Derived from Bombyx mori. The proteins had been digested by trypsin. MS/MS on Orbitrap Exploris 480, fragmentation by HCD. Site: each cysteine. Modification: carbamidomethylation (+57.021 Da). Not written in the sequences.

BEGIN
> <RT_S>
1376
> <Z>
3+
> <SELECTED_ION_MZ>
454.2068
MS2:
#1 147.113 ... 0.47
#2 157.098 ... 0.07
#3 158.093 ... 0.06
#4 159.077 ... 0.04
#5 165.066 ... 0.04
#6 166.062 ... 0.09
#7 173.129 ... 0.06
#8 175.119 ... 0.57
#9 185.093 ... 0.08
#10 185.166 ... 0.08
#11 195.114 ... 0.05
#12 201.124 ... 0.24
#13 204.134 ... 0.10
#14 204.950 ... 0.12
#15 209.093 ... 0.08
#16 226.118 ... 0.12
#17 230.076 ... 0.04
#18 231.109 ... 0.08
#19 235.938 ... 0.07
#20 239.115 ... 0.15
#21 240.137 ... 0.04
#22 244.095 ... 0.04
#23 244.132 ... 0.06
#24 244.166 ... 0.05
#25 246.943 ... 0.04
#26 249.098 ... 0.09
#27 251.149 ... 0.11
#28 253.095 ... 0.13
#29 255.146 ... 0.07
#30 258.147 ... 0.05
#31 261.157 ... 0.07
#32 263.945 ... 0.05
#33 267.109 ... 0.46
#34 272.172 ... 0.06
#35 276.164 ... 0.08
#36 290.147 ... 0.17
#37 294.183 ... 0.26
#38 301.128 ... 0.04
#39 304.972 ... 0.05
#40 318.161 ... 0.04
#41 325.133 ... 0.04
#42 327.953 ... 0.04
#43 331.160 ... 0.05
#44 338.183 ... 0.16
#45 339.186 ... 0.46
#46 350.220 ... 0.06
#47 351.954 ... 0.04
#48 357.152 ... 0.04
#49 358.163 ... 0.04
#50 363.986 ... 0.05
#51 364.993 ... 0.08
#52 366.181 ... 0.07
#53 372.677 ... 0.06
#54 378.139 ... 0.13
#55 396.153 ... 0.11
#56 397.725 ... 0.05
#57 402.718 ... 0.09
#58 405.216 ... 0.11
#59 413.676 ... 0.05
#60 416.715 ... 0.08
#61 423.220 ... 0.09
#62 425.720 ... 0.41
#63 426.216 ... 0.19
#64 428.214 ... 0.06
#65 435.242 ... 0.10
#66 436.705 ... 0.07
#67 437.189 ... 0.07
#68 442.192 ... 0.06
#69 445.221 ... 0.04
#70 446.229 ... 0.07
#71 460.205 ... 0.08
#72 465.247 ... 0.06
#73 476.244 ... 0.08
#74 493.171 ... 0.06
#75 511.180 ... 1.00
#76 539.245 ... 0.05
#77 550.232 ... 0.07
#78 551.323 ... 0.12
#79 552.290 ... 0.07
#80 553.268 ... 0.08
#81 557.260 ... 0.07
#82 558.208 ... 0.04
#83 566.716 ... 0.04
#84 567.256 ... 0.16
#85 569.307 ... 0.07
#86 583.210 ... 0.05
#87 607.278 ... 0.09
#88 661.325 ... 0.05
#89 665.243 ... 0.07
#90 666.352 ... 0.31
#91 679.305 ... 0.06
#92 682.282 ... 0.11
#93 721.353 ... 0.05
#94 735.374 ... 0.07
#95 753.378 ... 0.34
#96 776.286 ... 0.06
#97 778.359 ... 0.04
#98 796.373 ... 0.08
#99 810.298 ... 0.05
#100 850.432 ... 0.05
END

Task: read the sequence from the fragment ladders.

Precursor: m/z 454.2068; charge: 3+; neutral mass: 1359.599 Da.

y ions in order from the C-terminus, measured from water plus a proton (19.018):
y1 147.113: +128.095 = K
y2 294.183: +147.070 = F
y3 423.220: +129.037 = E
y4 551.323: +128.103 = K
y5 666.352: +115.029 = D
y6 753.378: +87.026 = S
y7 850.432: +97.054 = P
Step from the last y ion to MH+: 510.17 = a gap (residues unknown)

b series, reading in from the N-terminus, initial value a proton (1.007):
b2 267.109: +266.102 = possibly E + H (order not shown)
b3 396.153: +129.044 = E
b4 511.180: +115.027 = D
b ion 810.298: +299.118 = a gap (residues unknown)

Result: [266.102 Da]EDPSDKEFK, incomplete where a mass is shown.

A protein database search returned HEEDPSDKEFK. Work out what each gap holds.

HE weighs 266.102, for the gap of 266.102.
Whole peptide: calculated 1359.594 Da, measured 1359.599.

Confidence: 0.99
Explained peaks:
| m/z | ion |
|---|---|
| 147.113 | y1+ |
| 157.098 | PS-CO internal |
| 185.093 | PS internal |
| 239.115 | a2+ |
| 240.137 | KE-H2O internal |
| 244.132 | DK internal |
| 249.098 | b2-H2O+ |
| 258.147 | KE internal |
| 267.109 | b2+ |
| 276.164 | y4++ |
| 294.183 | y2+ |
| 331.160 | SDK internal |
| 378.139 | b3-H2O+ |
| 396.153 | b3+ |
| 405.216 | y3-H2O+ |
| 416.715 | y7-H2O++ |
| 423.220 | y3+ |
| 425.720 | y7++ |
| 428.214 | PSDK internal |
| 460.205 | SDKE internal |
| 493.171 | b4-H2O+ |
| 511.180 | b4+ |
| 539.245 | y9-NH3++ |
| 551.323 | y4+ |
| 557.260 | PSDKE internal |
| 666.352 | y5+ |
| 735.374 | y6-H2O+ |
| 753.378 | y6+ |
| 810.298 | b7+ |
| 850.432 | y7+ |